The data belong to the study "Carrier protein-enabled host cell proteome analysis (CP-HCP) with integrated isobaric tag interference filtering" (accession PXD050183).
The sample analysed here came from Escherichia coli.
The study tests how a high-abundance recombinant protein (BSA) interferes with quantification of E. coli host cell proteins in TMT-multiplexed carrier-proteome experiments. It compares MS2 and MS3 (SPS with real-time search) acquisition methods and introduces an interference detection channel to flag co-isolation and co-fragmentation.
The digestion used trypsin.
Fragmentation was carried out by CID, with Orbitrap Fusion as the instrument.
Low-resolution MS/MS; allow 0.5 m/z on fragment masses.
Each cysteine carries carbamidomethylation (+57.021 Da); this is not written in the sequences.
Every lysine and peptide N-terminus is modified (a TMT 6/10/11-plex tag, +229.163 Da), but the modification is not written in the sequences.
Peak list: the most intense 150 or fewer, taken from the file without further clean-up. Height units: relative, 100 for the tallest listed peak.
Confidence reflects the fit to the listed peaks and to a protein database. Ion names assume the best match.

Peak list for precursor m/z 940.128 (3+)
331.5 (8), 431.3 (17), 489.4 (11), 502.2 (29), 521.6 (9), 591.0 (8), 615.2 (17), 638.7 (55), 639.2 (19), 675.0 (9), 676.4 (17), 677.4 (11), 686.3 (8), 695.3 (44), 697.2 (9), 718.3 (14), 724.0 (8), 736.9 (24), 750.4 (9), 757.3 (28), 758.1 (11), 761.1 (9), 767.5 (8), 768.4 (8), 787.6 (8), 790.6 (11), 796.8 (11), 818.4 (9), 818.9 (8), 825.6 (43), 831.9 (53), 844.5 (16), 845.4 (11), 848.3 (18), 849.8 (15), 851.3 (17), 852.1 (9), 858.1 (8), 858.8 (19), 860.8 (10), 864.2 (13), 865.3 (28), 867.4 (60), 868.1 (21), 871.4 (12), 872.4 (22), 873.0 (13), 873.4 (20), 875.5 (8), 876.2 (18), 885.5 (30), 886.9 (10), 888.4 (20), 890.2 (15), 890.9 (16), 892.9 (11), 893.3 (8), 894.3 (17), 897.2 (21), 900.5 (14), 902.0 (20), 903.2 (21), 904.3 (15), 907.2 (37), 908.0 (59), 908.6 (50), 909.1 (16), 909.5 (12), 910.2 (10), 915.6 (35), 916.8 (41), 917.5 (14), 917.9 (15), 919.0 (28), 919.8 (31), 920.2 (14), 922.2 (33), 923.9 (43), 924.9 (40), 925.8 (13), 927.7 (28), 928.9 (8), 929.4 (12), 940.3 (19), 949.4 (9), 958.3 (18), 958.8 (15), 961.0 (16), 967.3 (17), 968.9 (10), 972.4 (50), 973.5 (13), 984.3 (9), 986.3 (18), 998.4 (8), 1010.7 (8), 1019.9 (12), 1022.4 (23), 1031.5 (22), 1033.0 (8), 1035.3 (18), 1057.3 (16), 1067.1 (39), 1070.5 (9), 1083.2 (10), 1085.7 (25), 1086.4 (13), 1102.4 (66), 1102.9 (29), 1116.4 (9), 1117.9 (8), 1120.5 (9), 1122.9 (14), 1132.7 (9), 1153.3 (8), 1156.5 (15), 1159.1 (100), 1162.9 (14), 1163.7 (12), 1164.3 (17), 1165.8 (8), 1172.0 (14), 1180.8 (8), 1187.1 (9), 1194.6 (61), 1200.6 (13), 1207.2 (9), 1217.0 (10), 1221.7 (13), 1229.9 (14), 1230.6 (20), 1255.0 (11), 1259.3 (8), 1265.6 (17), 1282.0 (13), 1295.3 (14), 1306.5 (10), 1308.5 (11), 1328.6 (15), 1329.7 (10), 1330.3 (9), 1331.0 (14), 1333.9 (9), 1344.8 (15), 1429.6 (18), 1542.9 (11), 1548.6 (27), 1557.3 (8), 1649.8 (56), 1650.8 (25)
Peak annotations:
| m/z | ion |
|---|---|
| 431.3 | y4 |
| 502.2 | y5 |
| 615.2 | y6 |
| 638.7 | b9^2+ |
| 686.3 | y7 |
| 695.3 | b10^2+ |
| 757.3 | y8 |
| 831.9 | b13^2+ |
| 848.3 | b5 |
| 867.4 | b14^2+ or y9-18 |
| 885.5 | y9 |
| 917.5 | y19^2+ |
| 923.9 | b15^2+ |
| 967.3 | b16^2+ or b6-18 |
| 972.4 | y10 |
| 973.5 | y10 M+1 |
| 1031.5 | b17^2+ |
| 1067.1 | b18^2+ |
| 1085.7 | y11 |
| 1102.4 | b19^2+ |
| 1156.5 | y12 |
| 1159.1 | b20^2+ |
| 1172.0 | y23^2+ |
| 1194.6 | b21^2+ |
| 1265.6 | b23^2+ |
| 1328.6 | y14 |
| 1329.7 | y14 M+1 |
| 1429.6 | y15 |
| 1542.9 | y16 |
Best hit: MDEQDHGYALTGDALSQAAIAAANR - high, 99%
Theoretical neutral mass: 2817.3555 Da; Share of listed intensity explained: 32%; Backbone bonds with an ion: 16 of 24; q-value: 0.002; Source protein: Cytidine deaminase (cdd, Q8X648); Location: 177-201; Observed mass: 2817.362 Da; Cleavage: one end was not made by the enzyme; Order not shown by the fragments: M1-D2, E3-D5, G7-A9, G12-D13, N24-R25